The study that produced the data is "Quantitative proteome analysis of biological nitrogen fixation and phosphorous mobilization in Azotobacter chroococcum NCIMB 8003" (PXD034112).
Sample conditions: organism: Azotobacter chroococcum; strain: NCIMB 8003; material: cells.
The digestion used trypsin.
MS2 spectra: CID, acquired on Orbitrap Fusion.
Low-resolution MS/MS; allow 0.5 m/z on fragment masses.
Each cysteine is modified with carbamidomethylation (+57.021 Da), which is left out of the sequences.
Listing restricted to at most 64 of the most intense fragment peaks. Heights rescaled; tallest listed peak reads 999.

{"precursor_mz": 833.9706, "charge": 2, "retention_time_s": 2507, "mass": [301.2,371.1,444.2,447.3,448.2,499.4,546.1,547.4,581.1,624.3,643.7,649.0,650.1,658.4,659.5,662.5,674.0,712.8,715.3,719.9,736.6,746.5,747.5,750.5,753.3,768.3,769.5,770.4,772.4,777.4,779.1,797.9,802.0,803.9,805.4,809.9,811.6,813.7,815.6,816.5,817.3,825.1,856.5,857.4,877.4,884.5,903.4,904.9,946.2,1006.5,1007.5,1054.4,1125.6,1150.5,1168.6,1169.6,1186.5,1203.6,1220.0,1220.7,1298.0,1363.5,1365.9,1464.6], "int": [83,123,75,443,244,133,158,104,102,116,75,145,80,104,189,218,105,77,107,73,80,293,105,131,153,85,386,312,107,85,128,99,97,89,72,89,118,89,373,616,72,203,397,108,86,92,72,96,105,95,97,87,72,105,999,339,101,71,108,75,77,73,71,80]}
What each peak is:
371.1 b4
499.4 b5
649.0 y12^2
658.4 y6
811.6 b8
825.1 parent-H2O^2
856.5 y8
857.4 y8 M+1
1168.6 y11
1169.6 y11 M+1
Ranked matches:
- AIADKPTNPTLGEIAR: very likely, 90%
PTMs: none; Precursor error: +13.0 ppm; Explained intensity: 27%; Cleavages seen: 4 of 15; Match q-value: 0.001; Order taken from the database: A1-D4, P6-N8, P9-T10, L11-R16